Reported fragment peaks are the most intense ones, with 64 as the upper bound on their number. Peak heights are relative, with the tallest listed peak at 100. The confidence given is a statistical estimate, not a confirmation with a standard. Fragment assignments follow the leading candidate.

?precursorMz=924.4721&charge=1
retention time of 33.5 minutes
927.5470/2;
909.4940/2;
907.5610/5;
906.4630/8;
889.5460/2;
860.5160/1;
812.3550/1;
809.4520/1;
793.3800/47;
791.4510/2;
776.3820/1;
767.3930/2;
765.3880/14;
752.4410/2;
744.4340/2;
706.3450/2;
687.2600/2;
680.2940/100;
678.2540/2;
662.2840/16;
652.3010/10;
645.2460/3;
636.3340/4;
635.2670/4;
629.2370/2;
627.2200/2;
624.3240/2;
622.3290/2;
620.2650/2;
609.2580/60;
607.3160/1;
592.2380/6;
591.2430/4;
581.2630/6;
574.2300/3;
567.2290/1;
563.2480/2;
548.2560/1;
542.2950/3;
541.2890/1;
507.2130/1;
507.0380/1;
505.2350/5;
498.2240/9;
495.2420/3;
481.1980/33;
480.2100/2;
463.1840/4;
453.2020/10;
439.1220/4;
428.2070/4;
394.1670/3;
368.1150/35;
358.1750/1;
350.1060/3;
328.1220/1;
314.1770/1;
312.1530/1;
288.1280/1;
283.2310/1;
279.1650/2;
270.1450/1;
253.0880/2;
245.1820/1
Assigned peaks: 245.1820 is y(2) | 253.0880 is b(2) | 368.1150 is b(3) | 428.2070 is internal DLQA | 453.2020 is a(4) | 463.1840 is b(4)-H2O | 481.1980 is b(4) | 581.2630 is a(5) | 591.2430 is b(5)-H2O | 592.2380 is b(5)-NH3 | 609.2580 is b(5) | 652.3010 is a(6) | 662.2840 is b(6)-H2O | 680.2940 is b(6) | 765.3880 is a(7) | 791.4510 is y(7)-H2O | 793.3800 is b(7) | 809.4520 is y(7) | 906.4630 is precursor-H2O
Peptide call: DHDLQAIL [99%]
Monoisotopic mass: 923.4712 Da; Precursor error: -6.9 ppm; Matched intensity: 78%; Bond coverage: 7 of 7; From protein: ATP-dependent RNA helicase A (DHX9, Q08211); Taxon: Homo sapiens; Order taken from the database: none

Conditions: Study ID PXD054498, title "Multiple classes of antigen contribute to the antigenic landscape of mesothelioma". Biological source: Homo sapiens. Note that the peptides were measured with no protease digestion. The mass spectrometer was Bruker Daltonics timsTOF series.